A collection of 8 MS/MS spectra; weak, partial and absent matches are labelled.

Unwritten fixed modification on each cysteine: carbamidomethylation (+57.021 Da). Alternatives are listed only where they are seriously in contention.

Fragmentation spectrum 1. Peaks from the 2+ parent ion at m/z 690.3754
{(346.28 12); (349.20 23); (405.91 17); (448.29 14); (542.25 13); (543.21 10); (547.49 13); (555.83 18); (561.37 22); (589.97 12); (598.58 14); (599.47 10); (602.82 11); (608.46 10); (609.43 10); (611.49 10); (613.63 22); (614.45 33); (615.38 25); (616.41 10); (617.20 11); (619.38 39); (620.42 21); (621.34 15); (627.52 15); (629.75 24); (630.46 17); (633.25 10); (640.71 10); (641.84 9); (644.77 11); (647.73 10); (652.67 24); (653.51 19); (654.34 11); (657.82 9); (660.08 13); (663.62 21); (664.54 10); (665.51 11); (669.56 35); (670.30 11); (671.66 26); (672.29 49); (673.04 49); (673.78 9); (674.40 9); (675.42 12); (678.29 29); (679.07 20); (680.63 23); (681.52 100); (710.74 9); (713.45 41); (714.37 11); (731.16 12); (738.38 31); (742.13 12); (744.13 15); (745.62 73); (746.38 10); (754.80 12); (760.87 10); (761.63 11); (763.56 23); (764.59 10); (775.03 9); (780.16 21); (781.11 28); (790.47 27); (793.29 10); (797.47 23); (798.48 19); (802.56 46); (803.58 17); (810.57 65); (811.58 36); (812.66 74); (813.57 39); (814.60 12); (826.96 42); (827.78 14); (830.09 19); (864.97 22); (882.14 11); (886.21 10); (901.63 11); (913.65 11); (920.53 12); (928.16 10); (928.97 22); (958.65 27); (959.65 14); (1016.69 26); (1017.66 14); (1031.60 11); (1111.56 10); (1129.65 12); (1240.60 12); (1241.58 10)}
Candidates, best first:
  SNGYGVIQLVTTK | more likely than not
Fragment ions: 349.20 = y3, 448.29 = y4, 561.37 = y5, 802.56 = y7, 901.63 = y8, 958.65 = y9, 1031.60 = b10, 681.52 = precursor-H2O++, 803.58 = y7 M+1, 959.65 = y9 M+1

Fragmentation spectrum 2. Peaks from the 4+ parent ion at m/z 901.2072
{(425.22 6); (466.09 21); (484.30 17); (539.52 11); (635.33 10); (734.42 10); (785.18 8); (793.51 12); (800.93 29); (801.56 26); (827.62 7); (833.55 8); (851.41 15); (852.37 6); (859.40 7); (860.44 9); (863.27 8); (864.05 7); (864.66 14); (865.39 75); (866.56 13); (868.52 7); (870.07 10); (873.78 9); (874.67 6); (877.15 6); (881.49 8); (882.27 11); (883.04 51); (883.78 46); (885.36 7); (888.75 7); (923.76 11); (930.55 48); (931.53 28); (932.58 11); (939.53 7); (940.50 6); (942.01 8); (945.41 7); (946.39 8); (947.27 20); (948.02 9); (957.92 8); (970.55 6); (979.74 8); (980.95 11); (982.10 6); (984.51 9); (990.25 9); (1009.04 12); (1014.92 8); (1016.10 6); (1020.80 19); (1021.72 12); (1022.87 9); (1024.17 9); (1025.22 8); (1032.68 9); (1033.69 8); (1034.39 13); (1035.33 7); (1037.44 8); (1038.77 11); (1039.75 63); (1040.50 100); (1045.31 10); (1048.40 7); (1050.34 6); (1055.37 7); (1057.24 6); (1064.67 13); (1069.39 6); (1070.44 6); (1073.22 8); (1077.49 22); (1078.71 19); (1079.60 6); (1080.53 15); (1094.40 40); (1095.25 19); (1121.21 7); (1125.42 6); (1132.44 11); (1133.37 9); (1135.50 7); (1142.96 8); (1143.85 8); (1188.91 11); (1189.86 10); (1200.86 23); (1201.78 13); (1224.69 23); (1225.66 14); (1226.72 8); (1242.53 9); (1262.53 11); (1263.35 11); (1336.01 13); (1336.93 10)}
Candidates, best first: no peptide assigned

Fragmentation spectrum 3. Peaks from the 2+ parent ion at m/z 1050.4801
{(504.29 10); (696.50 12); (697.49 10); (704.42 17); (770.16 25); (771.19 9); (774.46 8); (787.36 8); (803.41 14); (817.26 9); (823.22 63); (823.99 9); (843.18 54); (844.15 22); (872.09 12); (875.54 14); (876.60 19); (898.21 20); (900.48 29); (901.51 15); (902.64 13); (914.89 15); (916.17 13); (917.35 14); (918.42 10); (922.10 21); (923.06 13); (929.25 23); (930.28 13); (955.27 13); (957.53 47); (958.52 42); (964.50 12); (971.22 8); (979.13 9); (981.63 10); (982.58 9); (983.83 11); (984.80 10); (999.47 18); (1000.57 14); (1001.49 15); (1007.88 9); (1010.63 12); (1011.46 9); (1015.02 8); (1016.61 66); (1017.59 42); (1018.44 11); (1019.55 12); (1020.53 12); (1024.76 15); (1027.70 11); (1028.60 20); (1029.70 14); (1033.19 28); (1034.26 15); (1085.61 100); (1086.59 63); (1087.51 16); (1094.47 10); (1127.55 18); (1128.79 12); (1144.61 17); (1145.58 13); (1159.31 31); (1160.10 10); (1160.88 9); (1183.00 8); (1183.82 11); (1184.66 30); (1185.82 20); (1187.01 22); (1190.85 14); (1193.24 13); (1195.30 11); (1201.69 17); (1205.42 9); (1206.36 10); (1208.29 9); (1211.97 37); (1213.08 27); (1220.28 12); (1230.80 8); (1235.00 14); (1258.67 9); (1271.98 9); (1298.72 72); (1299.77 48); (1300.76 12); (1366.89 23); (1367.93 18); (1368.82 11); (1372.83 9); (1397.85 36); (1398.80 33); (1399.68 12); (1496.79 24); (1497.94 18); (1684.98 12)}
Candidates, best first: no confident match

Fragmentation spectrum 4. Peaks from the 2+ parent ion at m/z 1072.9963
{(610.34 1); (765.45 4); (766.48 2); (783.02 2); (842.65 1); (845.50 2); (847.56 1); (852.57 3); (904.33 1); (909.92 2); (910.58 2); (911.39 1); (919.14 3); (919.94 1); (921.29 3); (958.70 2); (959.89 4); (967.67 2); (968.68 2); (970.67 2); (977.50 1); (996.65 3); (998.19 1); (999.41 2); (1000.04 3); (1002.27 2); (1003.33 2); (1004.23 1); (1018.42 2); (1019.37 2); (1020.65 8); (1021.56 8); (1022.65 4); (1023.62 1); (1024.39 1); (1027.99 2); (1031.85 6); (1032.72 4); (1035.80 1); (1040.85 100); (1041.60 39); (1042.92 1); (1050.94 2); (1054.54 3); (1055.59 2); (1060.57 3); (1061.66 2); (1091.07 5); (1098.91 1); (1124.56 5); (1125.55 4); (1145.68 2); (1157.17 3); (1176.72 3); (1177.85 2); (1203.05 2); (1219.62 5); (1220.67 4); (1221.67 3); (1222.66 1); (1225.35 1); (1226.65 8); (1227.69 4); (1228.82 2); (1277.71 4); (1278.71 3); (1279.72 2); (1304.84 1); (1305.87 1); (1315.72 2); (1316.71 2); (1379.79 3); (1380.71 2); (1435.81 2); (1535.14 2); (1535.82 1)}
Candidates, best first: unidentified

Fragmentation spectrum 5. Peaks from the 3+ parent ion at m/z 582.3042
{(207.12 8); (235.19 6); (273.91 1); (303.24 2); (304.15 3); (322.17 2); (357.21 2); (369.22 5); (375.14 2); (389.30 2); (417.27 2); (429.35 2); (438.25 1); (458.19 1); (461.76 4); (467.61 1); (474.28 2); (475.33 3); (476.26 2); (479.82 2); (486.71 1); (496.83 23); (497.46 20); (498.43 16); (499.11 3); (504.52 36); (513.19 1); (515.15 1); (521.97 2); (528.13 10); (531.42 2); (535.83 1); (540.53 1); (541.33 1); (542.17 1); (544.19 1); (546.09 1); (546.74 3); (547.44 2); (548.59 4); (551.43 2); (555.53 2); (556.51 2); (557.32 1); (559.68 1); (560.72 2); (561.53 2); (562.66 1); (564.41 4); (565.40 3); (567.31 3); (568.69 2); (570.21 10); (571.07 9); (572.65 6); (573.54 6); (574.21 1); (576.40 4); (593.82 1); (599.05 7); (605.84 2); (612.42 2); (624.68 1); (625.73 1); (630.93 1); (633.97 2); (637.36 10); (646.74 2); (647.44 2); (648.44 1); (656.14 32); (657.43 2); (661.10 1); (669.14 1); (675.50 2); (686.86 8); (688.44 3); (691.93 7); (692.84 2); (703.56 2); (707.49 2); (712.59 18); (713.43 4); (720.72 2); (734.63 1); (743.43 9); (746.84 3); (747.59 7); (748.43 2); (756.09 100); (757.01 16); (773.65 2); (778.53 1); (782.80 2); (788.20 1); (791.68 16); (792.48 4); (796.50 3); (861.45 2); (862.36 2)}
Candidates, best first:
  YASINTHLGIEQSRR | almost certain
Backbone bonds with an ion: 5 of 14
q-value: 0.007
Fragment ions: 599.05 = y10++, 656.14 = y11++, 712.59 = y12++, 756.09 = y13++, 504.52 = y13+++, 791.68 = y14++, 235.19 = b2, 322.17 = b3, 304.15 = b3-H2O, 417.27 = b4-H2O, 207.12 = a2, 528.13 = y14+++ or y4-H2O

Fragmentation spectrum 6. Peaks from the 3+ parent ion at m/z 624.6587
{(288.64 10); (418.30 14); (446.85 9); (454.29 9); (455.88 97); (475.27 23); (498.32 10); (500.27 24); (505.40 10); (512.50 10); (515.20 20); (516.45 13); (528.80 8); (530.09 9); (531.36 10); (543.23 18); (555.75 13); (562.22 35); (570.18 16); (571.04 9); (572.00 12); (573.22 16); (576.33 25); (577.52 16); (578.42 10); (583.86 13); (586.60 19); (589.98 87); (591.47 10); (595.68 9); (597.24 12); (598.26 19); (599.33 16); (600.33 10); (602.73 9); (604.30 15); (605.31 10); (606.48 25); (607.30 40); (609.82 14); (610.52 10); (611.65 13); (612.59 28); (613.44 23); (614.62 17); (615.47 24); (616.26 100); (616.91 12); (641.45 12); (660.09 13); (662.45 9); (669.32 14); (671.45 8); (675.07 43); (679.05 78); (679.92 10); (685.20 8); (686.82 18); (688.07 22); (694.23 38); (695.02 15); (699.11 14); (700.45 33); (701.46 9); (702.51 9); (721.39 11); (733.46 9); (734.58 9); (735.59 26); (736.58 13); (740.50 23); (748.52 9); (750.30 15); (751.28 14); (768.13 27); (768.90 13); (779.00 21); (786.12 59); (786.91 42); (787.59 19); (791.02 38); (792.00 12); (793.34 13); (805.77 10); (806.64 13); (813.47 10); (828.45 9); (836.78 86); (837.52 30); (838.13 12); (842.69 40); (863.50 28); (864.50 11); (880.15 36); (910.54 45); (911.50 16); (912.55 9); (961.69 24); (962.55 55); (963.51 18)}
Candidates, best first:
  YKDEDVLVPITVGMHR | almost certain
Backbone bonds with an ion: 8 of 15
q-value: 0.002
Species: Chlamydomonas reinhardtii
Fragment ions: 500.27 = y4, 700.45 = y6, 813.47 = y7, 910.54 = y8, 455.88 = y8++, 505.40 = y9++, 562.22 = y10++, 611.65 = y11++, 791.02 = y14++, 750.30 = b6, 863.50 = b7, 962.55 = b8, 701.46 = y6 M+1, 864.50 = b7 M+1, 911.50 = y8 M+1, 963.51 = b8 M+1

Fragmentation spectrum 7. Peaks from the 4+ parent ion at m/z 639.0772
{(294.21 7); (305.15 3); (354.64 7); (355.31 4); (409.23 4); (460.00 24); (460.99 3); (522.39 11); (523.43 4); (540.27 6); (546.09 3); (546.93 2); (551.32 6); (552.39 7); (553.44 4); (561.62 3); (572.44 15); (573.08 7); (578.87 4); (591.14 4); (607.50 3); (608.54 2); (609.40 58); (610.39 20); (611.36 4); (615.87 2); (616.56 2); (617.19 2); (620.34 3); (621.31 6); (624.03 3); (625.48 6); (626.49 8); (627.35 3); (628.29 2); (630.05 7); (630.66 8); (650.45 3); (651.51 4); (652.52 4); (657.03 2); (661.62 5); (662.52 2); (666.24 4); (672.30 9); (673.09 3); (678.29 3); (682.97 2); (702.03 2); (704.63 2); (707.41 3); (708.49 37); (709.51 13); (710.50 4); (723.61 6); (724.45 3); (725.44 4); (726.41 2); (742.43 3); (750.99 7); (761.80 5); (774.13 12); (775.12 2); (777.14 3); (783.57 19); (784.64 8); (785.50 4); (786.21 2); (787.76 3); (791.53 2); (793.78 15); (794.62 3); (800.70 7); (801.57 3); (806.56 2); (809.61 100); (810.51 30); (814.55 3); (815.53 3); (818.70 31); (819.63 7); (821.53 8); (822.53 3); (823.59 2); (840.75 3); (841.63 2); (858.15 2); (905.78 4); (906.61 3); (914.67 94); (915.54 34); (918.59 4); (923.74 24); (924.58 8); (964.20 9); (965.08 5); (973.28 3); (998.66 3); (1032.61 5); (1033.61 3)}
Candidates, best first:
  EAANGPM(ox)KGVLHVEDAPLVSIDFK | almost certain
Backbone bonds with an ion: 9 of 23
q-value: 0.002
Species: Chlamydomonas reinhardtii
Fragment ions: 294.21 = y2, 409.23 = y3, 522.39 = y4, 609.40 = y5, 708.49 = y6, 821.53 = y7, 918.59 = y8, 460.00 = y8++, 540.27 = b6, 815.53 = b8, 818.70 = b16++, 923.74 = b18++, 774.13 = b15-H2O++, 809.61 = b16-H2O++, 914.67 = b18-H2O++, 964.20 = b19-H2O++, 672.30 = y18+++ or b20-H2O+++, 523.43 = y4 M+1, 610.39 = y5 M+1, 709.51 = y6 M+1, 822.53 = y7 M+1

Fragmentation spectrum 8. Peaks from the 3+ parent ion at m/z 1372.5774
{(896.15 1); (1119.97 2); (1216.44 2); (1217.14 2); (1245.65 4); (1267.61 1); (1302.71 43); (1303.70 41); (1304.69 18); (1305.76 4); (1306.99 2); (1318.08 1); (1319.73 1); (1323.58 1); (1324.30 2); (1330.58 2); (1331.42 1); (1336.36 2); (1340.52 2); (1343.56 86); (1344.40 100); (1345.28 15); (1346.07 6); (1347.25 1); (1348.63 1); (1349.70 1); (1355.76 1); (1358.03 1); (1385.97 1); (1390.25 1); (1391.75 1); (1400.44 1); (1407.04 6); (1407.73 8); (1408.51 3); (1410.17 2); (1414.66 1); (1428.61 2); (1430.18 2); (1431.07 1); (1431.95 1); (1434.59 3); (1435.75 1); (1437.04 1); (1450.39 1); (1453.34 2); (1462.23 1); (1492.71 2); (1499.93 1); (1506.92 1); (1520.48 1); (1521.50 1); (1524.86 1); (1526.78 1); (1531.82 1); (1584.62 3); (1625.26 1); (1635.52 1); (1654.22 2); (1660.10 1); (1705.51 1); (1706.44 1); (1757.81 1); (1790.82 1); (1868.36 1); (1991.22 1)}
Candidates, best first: no reliable match

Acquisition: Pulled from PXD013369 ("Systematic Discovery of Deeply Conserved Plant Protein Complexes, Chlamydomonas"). The sample was sourced from Chlamydomonas reinhardtii. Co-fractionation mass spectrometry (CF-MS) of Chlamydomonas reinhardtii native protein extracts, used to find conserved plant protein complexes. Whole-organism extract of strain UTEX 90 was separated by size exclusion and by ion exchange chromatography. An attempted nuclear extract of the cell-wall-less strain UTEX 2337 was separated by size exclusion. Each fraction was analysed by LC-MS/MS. Sample details: run type: fraction series; strain: UTEX 2337 (cell wall-less); material: whole cells; extract: nuclear extract (CelLytic PN kit); method: size exclusion fractionation (BioSep-SEC-s4000), Orbitrap Fusion; fraction: 34. Protein digestion was performed with trypsin. Fragment m/z values are accurate only to about 0.5.